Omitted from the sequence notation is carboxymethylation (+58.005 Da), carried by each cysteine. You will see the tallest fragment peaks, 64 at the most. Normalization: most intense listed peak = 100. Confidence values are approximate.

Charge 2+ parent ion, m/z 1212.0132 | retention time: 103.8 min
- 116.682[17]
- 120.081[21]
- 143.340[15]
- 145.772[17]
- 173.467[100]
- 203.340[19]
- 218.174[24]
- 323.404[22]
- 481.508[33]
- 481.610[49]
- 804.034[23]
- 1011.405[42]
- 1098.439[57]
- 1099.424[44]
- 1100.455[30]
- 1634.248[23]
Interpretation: EVFSSCSSEVVLSGDDEEYQR [about even]
Matched peaks: y9 1098.44 | y8 1011.41 | F immonium 120.08

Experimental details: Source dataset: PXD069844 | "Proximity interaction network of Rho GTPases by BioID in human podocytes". Organism: Homo sapiens. Digestion enzyme: trypsin. Instrument: Orbitrap Fusion.